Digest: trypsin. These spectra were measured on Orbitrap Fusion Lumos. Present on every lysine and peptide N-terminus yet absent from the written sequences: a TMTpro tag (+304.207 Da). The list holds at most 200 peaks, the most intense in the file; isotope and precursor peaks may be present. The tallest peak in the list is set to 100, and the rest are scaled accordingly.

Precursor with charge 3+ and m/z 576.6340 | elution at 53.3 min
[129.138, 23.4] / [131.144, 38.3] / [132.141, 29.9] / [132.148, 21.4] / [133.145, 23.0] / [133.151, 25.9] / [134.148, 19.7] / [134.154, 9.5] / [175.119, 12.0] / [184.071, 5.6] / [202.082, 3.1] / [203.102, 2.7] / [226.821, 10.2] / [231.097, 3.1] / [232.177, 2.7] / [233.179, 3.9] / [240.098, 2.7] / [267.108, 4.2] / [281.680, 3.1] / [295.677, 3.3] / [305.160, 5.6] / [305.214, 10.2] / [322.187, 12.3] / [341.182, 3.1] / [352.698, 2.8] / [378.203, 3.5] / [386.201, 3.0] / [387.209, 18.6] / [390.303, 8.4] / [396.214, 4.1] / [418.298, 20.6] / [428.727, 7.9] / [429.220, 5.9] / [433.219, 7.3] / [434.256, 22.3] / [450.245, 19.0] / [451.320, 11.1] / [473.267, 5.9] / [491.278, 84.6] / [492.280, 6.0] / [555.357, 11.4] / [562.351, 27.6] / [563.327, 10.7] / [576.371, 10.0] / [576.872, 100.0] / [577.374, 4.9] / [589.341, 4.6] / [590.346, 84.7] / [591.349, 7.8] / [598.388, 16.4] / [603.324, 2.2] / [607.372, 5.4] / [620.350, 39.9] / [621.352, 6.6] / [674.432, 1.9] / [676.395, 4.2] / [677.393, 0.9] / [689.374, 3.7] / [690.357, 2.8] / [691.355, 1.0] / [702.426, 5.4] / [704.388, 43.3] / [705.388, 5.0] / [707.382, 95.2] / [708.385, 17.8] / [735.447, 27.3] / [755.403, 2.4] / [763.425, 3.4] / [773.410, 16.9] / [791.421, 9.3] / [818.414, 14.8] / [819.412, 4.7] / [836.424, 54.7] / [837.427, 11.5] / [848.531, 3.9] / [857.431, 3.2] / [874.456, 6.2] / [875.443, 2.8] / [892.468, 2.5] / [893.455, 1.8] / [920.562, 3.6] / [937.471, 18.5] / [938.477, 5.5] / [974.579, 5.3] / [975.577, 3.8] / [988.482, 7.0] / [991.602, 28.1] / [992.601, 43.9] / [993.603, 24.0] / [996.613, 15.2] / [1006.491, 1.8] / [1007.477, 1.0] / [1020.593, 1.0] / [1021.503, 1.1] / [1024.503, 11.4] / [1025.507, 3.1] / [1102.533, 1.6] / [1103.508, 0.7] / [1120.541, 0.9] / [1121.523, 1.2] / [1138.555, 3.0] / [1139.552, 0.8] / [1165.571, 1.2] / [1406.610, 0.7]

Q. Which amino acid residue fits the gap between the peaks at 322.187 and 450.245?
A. The peaks are 128.058 apart, matching glutamine (Q) with residue mass 128.059.

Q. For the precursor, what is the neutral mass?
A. The value is 1726.880 Da, the product of (m/z − 1.00728) and 3.

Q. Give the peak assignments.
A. y1 +R (175.12), y2 +F (322.19), y3 +Q (450.25), y4 +L (563.33), y5 +G (620.35), y6 +S (707.38), y7 +E (836.42), y8 +T (937.47), y9 +S (1024.50), y10 +N (1138.56), b1 +E (434.26), b2 +G (491.28), b3 +V (590.35), b4 +N (704.39), b5 +S (791.42), b6 +T (892.47), b7 +E (1021.50), b9 +SG (1165.57), y2-NH3 (305.16), y3-NH3 (433.22), y5-NH3 (603.32), y6-H2O (689.37), y6-NH3 (690.36), y7-H2O (818.41), y9-H2O (1006.49), y9-NH3 (1007.48), y10-H2O (1120.54), y10-NH3 (1121.52), b2-H2O (473.27), b5-H2O (773.41), b6-H2O (874.46), b6-NH3 (875.44), a3 (562.35), a4 (676.40), a5 (763.43), int(NS-H2O) (184.07), int(NS) (202.08), int(TE-CO) (203.10), int(TE) (231.10), int(SGLQ) (386.20), whole tag (305.21), reporter (129.14), reporter (131.14), reporter (132.14), reporter (132.15), reporter (133.15), reporter (133.15), reporter (134.15), reporter (134.15), b2 13C (492.28), b3 13C (591.35), y5 13C (621.35), a4 13C (677.39), y6-NH3 13C (691.36), b4 13C (705.39), y6 13C (708.39), y7-H2O 13C (819.41), y7 13C (837.43), y8 13C (938.48), y9 13C (1025.51), y10 13C (1139.55)

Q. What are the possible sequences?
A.
  EGVNSTESGLQFR (near certain, 99%)